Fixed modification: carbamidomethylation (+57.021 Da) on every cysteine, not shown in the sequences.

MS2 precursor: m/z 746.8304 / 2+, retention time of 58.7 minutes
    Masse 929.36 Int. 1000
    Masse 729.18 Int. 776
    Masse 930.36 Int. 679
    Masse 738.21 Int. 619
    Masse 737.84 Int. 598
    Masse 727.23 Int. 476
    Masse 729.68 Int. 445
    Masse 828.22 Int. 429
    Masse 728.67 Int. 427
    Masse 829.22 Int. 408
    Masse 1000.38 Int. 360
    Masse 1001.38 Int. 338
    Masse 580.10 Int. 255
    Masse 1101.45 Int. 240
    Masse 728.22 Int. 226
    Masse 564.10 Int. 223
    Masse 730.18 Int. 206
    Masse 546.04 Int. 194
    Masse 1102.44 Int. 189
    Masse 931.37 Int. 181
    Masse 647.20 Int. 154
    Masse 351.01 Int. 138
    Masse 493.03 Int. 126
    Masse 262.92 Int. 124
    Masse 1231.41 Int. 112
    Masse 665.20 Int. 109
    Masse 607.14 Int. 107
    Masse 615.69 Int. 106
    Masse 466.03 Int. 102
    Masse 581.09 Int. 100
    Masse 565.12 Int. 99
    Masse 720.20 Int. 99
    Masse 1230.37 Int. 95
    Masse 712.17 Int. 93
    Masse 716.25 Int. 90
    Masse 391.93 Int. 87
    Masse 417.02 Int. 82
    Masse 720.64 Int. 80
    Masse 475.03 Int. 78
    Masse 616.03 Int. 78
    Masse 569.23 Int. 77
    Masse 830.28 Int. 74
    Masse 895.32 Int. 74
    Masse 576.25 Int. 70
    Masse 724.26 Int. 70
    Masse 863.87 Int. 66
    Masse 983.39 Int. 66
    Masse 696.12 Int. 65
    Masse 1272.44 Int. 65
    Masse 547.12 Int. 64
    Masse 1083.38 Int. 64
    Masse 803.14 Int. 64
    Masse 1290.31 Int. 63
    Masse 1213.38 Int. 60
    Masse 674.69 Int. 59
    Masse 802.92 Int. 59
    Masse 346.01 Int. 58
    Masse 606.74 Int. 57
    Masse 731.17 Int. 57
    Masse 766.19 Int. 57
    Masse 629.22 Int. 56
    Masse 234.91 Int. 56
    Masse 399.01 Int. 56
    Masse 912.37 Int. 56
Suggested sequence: FDETATTFNDFGK
Certainty: 99%
PTMs: none; Share of listed intensity explained: 57%; Backbone bonds with an ion: 9 of 12; Neutral mass: 1491.646 Da
What each peak is: 929.36 y8 | 930.36 y8+i | 737.84 parent-18^2 | 727.23 y6 | 828.22 y7 | 1000.38 y9 | 580.10 y5 | 1101.45 y10 | 728.22 y6+i | 564.10 b5 | 546.04 b5-18 | 1102.44 y10+i | 647.20 b6-18 | 351.01 y3 | 493.03 b4 | 262.92 b2 | 665.20 b6 | 615.69 y11^2 | 466.03 y4 | 581.09 y5+i | 565.12 b5+i | 1230.37 y11 | 391.93 b3 | 475.03 b4-18 | 895.32 b8-18 | 983.39 y9-17 | 1272.44 b11-17 | 1083.38 y10-18 | 1213.38 y11-17 | 606.74 y11-18^2 | 766.19 b7 | 234.91 a2 | 912.37 y8-17

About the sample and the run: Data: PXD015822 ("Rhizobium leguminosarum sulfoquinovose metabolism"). Organism: Rhizobium cf. leguminosarum. Proteolysis was carried out with trypsin. Spectra from LTQ Orbitrap Elite, fragmentation method CID. Fragments were measured at unit resolution, so match them within 0.5 m/z.